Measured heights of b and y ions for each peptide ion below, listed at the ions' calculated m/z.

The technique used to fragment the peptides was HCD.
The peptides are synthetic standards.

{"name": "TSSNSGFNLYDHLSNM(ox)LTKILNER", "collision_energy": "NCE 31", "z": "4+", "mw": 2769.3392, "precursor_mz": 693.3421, "peaks": [[175.119,4021,"y1+"],[189.087,9999,"b2+"],[386.737,1087,"y6++"],[390.162,435,"b4+"],[418.204,2065,"y3+"],[437.261,1087,"y7++"],[477.194,543,"b5+"],[493.803,652,"y8++"],[528.956,1522,"y13+++"],[531.289,5000,"y4+"],[567.321,1522,"y9++"],[621.652,1631,"y15+++"],[624.342,978,"y10++"],[644.373,5541,"y5+"],[659.347,2174,"y16+++"],[667.858,3586,"y11++"],[697.362,4021,"y17+++"],[724.401,2717,"y12++"],[746.384,2391,"y18+++"],[765.391,7499,"y19+++"],[772.468,4348,"y6+"],[792.930,5000,"y13++"],[794.402,9023,"y20+++"],[832.416,3586,"y21+++"],[850.443,6410,"y14++"],[861.427,6303,"y22+++"],[873.515,4130,"y7+"],[890.438,1631,"y23+++"],[931.975,7719,"y15++"],[986.599,1305,"y8+"],[988.517,3261,"y16++"],[1045.539,3369,"y17++"],[1119.073,652,"y18++"],[1147.583,1848,"y19++"],[1191.099,1087,"y20++"],[1334.710,652,"y11+"]]}

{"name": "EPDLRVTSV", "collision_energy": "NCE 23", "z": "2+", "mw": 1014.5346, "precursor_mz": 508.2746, "peaks": [[118.086,3979,"y1+"],[205.118,9999,"y2+"],[227.103,102,"b2+"],[306.166,1734,"y3+"],[395.227,204,"y7++"],[405.234,510,"y4+"],[443.753,1020,"y8++"],[561.336,2654,"y5+"],[674.420,612,"y6+"],[789.446,1428,"y7+"],[811.431,306,"b7+"],[898.463,204,"b8+"]]}

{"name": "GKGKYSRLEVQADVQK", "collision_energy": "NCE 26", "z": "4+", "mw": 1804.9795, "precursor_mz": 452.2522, "peaks": [[147.113,2199,"y1+"],[186.124,1100,"b2+"],[245.137,100,"y4++"],[275.171,1200,"y2+"],[280.656,500,"y5++"],[340.526,1000,"b9+++"],[371.240,200,"b4+"],[373.549,1400,"b10+++"],[374.240,2099,"y3+"],[416.235,3000,"b11+++"],[424.902,400,"y11+++"],[439.914,200,"b12+++"],[445.764,300,"b8++"],[478.256,500,"b13+++"],[489.267,3899,"y4+"],[510.285,5297,"b9++"],[511.279,500,"b14+++"],[540.962,700,"y14+++"],[559.819,7997,"b10++"],[560.304,9999,"y5+"],[593.333,200,"y10++"],[623.849,3200,"b11++"],[636.849,400,"y11++"],[659.367,700,"b12++"],[688.362,500,"y6+"],[716.881,1200,"b13++"],[718.381,400,"y12++"],[766.415,500,"b14++"]]}

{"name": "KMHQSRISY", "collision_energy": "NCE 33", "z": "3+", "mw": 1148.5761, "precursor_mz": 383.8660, "peaks": [[182.081,8271,"y1+"],[199.104,2500,"b3++"],[260.143,769,"b2+"],[269.113,9999,"y2+"],[377.198,961,"y6++"],[384.700,1731,"b6++"],[397.202,1346,"b3+"],[445.728,5190,"y7++"],[484.758,384,"b8++"],[511.248,1346,"y8++"],[538.298,1346,"y4+"],[612.292,384,"b5+"],[625.330,6347,"y5+"],[753.389,6923,"y6+"],[890.448,769,"y7+"]]}

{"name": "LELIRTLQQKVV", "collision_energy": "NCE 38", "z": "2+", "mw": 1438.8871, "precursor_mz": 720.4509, "peaks": [[118.086,300,"y1+"],[217.155,1100,"y2+"],[243.134,9501,"b2+"],[345.250,1300,"y3+"],[356.218,3200,"b3+"],[469.302,300,"b4+"],[484.300,500,"b8++"],[599.388,200,"y10++"],[612.377,700,"b10++"],[625.403,1600,"b5+"],[661.911,9999,"b11++"],[726.451,2099,"b6+"],[839.535,3501,"b7+"],[967.594,9599,"b8+"],[971.600,600,"y8+"],[1084.684,400,"y9+"],[1095.652,7201,"b9+"],[1197.768,800,"y10+"],[1223.747,2300,"b10+"]]}

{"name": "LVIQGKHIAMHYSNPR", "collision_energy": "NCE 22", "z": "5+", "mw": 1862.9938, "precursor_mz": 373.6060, "peaks": [[136.589,1212,"y2++"],[175.119,909,"y1+"],[213.160,3332,"b2+"],[272.172,3484,"y2+"],[318.659,1061,"y5++"],[363.515,303,"y9+++"],[386.215,1515,"y3+"],[387.188,1061,"y6++"],[388.742,303,"b7++"],[409.201,2121,"y10+++"],[410.238,1061,"b11+++"],[452.708,909,"y7++"],[470.907,4394,"y12+++"],[473.247,3789,"y4+"],[488.227,2424,"y8++"],[513.593,9999,"y13+++"],[544.769,1515,"y9++"],[551.288,7270,"y14+++"],[613.298,1212,"y10++"],[614.853,152,"b11++"],[636.310,2727,"y5+"],[677.346,303,"y11++"],[705.857,1061,"y12++"],[773.369,606,"y6+"]]}

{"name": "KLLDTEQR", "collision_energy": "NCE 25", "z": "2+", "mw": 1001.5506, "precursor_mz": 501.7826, "peaks": [[175.119,500,"y1+"],[242.186,1800,"b2+"],[303.178,2700,"y2+"],[355.270,800,"b3+"],[432.220,400,"y3+"],[470.297,1300,"b4+"],[533.268,2600,"y4+"],[648.295,3200,"y5+"],[700.388,1200,"b6+"],[761.379,9999,"y6+"],[828.446,200,"b7+"],[874.463,6601,"y7+"]]}

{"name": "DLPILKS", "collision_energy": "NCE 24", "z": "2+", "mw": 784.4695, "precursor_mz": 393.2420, "peaks": [[106.050,200,"y1+"],[229.118,1800,"b2+"],[234.145,500,"y2+"],[279.186,9999,"y5++"],[347.229,700,"y3+"],[439.255,100,"b4+"],[460.313,400,"y4+"],[557.366,7299,"y5+"]]}

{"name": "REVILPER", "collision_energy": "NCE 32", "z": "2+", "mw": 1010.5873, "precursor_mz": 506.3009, "peaks": [[175.119,9999,"y1+"],[611.388,7143,"b5+"],[627.382,1428,"y5+"],[726.451,2856,"y6+"],[837.483,5712,"b7+"],[855.493,4284,"y7+"]]}

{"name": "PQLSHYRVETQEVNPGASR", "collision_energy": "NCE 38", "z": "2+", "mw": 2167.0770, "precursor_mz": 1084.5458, "peaks": [[175.119,5712,"y1+"],[226.119,9047,"b2+"],[262.151,1745,"y2+"],[339.203,2221,"b3+"],[426.235,1428,"b4+"],[487.262,9999,"y5+"],[563.294,2856,"b5+"],[601.305,2856,"y6+"],[700.374,4919,"y7+"],[721.871,635,"y13++"],[726.357,3491,"b6+"],[734.863,2539,"b12++"],[784.397,635,"b13++"],[803.403,793,"y14++"],[829.416,952,"y8+"],[841.418,2063,"b14++"],[871.932,2539,"y15++"],[882.458,2380,"b7+"],[957.475,2221,"y9+"],[1058.522,6191,"y10+"],[1110.569,2539,"b9+"],[1187.565,3015,"y11+"],[1286.634,3491,"y12+"],[1468.718,3650,"b12+"],[1681.829,1745,"b14+"]]}